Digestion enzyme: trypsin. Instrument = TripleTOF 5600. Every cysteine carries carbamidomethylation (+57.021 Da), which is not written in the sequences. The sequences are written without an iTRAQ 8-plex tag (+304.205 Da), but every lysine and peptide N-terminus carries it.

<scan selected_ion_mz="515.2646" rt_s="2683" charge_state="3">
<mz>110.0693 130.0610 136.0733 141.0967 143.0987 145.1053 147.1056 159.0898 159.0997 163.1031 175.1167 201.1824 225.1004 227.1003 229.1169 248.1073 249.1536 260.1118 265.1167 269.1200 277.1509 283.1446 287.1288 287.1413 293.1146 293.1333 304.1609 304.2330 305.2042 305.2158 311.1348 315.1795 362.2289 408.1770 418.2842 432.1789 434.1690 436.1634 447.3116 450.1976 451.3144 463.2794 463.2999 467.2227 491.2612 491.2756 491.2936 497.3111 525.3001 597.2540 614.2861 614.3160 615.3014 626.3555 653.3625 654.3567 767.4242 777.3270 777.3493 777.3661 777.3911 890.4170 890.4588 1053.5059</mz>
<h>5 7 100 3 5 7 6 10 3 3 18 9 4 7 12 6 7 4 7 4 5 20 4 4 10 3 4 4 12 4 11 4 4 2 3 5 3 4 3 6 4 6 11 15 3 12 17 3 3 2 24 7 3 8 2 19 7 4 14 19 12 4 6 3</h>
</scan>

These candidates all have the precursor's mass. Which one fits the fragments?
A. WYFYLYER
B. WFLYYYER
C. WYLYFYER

C fits best. b and y ions matched: 6 for A, 5 for B and 9 for C.

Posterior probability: 99%
Assignments: Y immonium at 136.0733, W immonium at 159.0898, y1 at 175.1167, YL internal at 277.1509, YF-28 internal at 283.1446, y2 at 304.1609, YF internal at 311.1348, y3-17 at 450.1976, a1 at 463.2999, y3 at 467.2227, b1 at 491.2936, y4 at 614.2861, a2 at 626.3555, b2 at 654.3567, b3 at 767.4242, y5 at 777.3493, y7 at 1053.5059